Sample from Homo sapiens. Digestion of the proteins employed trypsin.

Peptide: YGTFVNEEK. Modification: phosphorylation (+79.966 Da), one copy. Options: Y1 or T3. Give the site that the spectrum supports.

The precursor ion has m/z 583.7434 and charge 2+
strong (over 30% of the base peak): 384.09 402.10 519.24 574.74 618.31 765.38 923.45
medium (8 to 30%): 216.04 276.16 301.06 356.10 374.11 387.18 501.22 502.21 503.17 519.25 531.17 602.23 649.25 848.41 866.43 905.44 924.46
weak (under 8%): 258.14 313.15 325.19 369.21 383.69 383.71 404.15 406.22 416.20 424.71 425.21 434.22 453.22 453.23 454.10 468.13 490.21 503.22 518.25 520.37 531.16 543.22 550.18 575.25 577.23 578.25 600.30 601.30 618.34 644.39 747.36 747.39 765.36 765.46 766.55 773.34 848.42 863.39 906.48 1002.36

The modified residue is Y1: Y(+79.97)GTFVNEEK. Take b2 at 301.06, y7 at 866.43 and y8 at 923.45: this evidence fits Y1 and not T3.

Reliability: secure
Peak labels: 618.31 -> y5; 765.38 -> y6; 519.24 -> y4; 402.10 -> b3; 384.09 -> b3-H2O; 574.74 -> precursor-H2O²⁺; 923.45 -> y8; 866.43 -> y7; 531.17 -> b4-H2O; 905.44 -> y8-H2O; 374.11 -> a3; 502.21 -> y4-NH3; 301.06 -> b2; 387.18 -> y3-H2O; 848.41 -> y7-H2O; 276.16 -> y2; 453.23 -> y8-H2O²⁺; 747.36 -> y6-H2O; 1002.36 -> b8-H2O; 425.21 -> y7-H2O²⁺+i; 424.71 -> y7-H2O²⁺; 258.14 -> y2-H2O; 600.30 -> y5-H2O